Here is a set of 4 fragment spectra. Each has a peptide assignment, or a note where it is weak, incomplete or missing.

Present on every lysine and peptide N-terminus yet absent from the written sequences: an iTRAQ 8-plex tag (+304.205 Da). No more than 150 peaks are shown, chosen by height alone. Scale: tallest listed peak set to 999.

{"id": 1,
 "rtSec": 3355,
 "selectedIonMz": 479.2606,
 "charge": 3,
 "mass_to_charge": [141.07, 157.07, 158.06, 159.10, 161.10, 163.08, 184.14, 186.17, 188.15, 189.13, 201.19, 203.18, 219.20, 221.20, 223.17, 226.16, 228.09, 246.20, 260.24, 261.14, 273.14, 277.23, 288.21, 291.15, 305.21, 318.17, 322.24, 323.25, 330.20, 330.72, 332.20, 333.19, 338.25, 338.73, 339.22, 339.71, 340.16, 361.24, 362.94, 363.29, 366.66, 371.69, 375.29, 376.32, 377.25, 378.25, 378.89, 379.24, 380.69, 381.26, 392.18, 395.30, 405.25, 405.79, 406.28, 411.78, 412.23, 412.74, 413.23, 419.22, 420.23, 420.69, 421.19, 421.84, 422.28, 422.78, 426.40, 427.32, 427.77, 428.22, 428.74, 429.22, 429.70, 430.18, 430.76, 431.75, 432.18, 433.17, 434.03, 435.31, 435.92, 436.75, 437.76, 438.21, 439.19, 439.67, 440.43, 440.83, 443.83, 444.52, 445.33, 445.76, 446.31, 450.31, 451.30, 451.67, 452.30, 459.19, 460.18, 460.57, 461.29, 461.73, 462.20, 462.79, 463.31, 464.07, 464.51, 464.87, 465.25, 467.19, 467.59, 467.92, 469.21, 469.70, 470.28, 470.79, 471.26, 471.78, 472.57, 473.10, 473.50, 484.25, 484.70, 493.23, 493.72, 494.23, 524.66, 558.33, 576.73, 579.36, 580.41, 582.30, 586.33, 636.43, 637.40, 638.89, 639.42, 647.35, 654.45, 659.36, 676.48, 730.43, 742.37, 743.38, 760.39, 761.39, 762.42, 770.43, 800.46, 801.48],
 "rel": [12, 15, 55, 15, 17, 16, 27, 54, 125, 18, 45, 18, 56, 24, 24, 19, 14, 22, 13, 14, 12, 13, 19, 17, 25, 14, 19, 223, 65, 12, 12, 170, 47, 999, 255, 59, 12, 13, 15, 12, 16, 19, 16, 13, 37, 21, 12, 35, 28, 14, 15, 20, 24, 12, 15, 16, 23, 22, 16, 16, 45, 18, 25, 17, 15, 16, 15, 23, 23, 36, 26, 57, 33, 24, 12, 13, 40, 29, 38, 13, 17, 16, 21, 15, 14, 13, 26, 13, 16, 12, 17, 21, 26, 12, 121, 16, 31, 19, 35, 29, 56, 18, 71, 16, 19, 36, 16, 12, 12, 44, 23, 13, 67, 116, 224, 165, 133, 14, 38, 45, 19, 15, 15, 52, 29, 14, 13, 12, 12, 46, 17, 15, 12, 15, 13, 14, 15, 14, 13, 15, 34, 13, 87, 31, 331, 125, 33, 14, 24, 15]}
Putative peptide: VGDAIPQGEVF (confidence 0.60)
Marked peaks:
ion	m/z
y6++	338.73
y4	451.30
b2	461.29
y5	579.36
y5 isotope	580.41
y6	676.48
b5-H2O	742.37
b5-H2O isotope	743.38
b5	760.39
b5 isotope	761.39

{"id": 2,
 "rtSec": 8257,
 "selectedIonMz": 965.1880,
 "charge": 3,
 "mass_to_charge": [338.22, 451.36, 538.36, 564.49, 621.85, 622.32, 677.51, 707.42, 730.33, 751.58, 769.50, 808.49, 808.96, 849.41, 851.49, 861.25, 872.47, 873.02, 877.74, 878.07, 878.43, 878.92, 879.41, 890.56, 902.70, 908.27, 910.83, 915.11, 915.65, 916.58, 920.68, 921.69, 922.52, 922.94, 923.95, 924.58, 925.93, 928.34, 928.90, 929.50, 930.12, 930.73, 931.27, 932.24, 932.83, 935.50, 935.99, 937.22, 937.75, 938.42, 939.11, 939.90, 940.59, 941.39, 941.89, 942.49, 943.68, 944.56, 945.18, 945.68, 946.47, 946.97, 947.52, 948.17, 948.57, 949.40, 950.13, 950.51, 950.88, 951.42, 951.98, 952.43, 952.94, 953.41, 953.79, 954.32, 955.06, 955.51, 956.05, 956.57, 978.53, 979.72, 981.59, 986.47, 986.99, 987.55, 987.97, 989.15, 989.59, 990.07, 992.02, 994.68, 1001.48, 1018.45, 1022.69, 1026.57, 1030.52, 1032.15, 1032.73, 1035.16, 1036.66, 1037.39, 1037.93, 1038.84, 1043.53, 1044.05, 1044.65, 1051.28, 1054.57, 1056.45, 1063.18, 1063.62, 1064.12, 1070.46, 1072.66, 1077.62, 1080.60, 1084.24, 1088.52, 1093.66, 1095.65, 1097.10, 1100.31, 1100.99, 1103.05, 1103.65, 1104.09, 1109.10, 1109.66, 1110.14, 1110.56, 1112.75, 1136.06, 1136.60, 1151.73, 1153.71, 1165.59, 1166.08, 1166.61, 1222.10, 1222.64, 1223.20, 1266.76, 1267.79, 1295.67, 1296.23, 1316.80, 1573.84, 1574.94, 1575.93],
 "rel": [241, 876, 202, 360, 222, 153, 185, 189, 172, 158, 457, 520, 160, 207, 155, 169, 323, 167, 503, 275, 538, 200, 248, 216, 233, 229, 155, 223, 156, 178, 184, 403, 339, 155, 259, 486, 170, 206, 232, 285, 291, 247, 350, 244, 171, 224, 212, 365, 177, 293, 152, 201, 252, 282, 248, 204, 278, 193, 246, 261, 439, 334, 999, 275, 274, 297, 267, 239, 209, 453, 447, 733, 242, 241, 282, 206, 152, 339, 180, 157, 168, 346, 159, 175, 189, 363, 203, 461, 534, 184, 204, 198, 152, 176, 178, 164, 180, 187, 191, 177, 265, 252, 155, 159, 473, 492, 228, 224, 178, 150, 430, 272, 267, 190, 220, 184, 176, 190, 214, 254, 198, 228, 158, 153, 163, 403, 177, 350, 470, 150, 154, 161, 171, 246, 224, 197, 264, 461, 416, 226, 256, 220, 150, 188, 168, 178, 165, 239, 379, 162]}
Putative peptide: IITHPNFN[+0.9840]GNTLDN[+0.9840]DIMLIK (confidence 0.65); or IITHPNFN[+0.9840]GN[+0.9840]TLDNDIMLIK (confidence 0.15); or IITHPN[+0.9840]FNGNTLDN[+0.9840]DIMLIK (confidence 0.10)
These differ only in where the modification sits.
Taxon: Sus scrofa
Marked peaks for the leading candidate:
ion	m/z
y1	451.36
y2	564.49
b8++	621.85
y3	677.51
b10++	707.42
b4	769.50
y4	808.49
y5	921.69
b14++	929.50
b15++	986.99
y6	1036.66
b16++	1043.53
y16++	1063.18
b17++	1109.10
y7	1151.73
b18++	1166.08
y8	1266.76

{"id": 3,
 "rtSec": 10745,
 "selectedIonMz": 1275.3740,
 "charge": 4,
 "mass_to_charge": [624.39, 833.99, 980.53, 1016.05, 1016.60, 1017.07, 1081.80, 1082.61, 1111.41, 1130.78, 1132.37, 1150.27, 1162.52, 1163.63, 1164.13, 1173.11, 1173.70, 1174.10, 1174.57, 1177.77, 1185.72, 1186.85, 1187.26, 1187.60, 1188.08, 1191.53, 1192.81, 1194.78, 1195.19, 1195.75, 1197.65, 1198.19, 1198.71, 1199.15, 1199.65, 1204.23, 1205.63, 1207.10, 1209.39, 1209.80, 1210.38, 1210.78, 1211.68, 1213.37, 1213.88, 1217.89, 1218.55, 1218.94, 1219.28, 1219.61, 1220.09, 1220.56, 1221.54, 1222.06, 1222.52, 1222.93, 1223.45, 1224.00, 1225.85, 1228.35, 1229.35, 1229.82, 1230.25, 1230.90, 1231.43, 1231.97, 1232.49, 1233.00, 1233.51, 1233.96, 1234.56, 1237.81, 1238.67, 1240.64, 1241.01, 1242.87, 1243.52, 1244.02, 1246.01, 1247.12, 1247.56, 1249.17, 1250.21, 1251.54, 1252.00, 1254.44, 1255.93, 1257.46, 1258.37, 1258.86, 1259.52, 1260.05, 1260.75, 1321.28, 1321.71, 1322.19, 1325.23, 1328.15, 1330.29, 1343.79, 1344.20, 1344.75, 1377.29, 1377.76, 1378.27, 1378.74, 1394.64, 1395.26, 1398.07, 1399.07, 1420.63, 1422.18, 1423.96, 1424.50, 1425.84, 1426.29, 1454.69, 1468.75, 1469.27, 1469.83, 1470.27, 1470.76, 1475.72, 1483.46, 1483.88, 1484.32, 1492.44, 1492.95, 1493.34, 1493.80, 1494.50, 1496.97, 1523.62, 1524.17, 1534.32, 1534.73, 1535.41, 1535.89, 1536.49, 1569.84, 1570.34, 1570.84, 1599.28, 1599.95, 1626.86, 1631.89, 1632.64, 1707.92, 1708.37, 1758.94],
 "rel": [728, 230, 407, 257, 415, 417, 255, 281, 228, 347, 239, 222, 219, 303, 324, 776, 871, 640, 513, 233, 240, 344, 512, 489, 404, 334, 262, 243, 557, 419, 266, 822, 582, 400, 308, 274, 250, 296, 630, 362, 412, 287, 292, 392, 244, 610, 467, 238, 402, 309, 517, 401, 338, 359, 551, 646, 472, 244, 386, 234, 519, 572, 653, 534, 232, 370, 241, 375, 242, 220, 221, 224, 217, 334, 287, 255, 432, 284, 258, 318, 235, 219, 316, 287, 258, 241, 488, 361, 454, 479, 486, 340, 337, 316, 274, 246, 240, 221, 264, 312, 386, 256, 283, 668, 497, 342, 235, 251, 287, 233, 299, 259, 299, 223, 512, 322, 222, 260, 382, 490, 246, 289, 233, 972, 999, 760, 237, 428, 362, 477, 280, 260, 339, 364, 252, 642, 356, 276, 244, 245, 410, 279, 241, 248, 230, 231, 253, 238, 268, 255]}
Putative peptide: unassigned

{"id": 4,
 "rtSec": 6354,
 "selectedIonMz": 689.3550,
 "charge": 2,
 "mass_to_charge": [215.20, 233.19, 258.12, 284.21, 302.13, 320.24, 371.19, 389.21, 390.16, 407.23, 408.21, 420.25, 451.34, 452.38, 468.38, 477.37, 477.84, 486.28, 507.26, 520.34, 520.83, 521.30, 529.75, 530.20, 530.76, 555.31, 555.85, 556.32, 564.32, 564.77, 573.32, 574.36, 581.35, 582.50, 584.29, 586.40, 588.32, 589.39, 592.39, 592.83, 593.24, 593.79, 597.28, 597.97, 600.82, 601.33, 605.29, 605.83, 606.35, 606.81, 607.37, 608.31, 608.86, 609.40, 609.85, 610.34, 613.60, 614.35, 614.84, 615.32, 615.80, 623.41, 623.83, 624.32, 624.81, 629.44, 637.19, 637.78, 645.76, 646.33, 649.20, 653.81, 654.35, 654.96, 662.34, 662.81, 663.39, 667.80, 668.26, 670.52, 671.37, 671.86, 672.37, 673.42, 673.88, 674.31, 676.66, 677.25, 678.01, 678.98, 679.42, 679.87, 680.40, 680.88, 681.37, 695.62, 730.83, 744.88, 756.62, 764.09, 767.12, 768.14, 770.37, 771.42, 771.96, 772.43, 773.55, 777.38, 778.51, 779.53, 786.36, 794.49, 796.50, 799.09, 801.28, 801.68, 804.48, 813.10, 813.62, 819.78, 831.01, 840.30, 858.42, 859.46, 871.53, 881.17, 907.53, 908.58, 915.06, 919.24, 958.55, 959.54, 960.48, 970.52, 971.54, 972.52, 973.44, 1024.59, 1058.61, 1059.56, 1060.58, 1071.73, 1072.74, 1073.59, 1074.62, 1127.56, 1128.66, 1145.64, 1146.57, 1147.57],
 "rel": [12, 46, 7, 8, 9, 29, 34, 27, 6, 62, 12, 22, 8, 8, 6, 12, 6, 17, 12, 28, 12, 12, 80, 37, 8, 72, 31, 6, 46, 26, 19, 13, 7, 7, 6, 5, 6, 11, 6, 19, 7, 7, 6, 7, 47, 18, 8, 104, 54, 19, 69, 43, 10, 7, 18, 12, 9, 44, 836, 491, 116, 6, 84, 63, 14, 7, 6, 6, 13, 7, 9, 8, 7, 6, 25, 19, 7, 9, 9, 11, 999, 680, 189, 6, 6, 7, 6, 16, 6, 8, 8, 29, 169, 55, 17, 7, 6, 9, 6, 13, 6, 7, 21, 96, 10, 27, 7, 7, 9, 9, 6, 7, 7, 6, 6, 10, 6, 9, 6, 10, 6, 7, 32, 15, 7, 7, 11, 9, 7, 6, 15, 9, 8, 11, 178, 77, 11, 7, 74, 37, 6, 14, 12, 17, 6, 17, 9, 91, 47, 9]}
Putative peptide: DSTYSLSSTL (confidence 0.90)
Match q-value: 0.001
Marked peaks:
ion	m/z
y2	233.19
y3	320.24
y4-H2O	389.21
y4-H2O isotope	390.16
y4	407.23
y4 isotope	408.21
b1	420.25
y5	520.34
y6	607.37
b3	608.31
prec-H2O++	680.40
y7	770.37
b4	771.42
b5	858.42
b5 isotope	859.46
b6	971.54
b6 isotope	972.52
b7	1058.61
b7 isotope	1059.56
b8	1145.64
b8 isotope	1146.57

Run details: The sample material stems from Mus musculus. Conditions of this sample: material: brain; treatment: in vivo formaldehyde crosslinking (transcardiac perfusion); extract: anti-PrP immunoprecipitation eluate (HuM-D18 Fab), tryptic peptides. Protease for the digest: trypsin. Spectra from Orbitrap Fusion, fragmentation method CID. Fragment m/z values are accurate only to about 0.5.